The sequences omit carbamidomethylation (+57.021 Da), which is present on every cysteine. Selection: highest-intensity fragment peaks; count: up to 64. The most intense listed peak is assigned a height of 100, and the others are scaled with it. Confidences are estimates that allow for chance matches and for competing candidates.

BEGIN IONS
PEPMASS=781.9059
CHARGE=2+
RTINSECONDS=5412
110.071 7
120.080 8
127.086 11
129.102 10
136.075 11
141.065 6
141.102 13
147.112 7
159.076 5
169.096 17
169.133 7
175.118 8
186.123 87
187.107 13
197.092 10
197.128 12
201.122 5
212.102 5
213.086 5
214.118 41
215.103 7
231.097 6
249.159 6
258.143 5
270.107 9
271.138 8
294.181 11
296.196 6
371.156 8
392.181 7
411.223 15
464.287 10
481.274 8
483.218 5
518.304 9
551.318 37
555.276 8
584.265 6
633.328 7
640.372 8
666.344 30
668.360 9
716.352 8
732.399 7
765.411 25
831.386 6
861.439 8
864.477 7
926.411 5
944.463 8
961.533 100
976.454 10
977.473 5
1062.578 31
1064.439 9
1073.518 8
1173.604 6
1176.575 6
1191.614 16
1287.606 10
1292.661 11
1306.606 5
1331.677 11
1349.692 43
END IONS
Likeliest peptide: NVGTETPVVDSGLFK (99%)
Modified residues: none; Elemental formula: C69H111N17O24; Theoretical neutral mass: 1561.7988 Da; Matched intensity: 73%; Cleavages seen: 12 of 14; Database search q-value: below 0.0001; Protein match: Tetraspanin (MEDL_42970, A0A8S3T9A2); Protein's organism: Mytilus edulis; Order not fixed by the main ion series: N1-V2, G12-L13
Fragment matches: {"120.080": "imm F", "129.102": "y1-18", "141.065": "int GT-18", "147.112": "y1", "159.076": "int GT", "169.133": "int PV-28", "186.123": "a2", "187.107": "int VD-28", "197.092": "b2-17", "197.128": "int PV", "213.086": "int TE-18", "214.118": "b2", "215.103": "int VD", "231.097": "int TE", "258.143": "int VGT", "271.138": "b3", "294.181": "y2", "296.196": "int PVV", "411.223": "int PVVD", "464.287": "y4", "481.274": "y9^2", "483.218": "b5-18", "551.318": "y5", "555.276": "int PVVDSG", "584.265": "b6-18", "666.344": "y6", "765.411": "y7", "864.477": "y8", "961.533": "y9", "1062.578": "y10", "1173.604": "y11-18", "1191.614": "y11", "1292.661": "y12", "1331.677": "y13-18", "1349.692": "y13"}

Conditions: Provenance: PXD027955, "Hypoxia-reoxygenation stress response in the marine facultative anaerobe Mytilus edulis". The sample is from Mytilus edulis. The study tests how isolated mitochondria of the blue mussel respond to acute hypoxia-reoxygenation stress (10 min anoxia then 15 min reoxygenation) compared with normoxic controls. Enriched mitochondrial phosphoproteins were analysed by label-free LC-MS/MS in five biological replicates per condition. Experimental condition: material: digestive gland mitochondria; extract: phosphoprotein enrichment; treatment: hypoxia-reoxygenation (10 min anoxia, 15 min reoxygenation). Peptides were generated by digestion with trypsin. What were the spectra measured on? Q Exactive.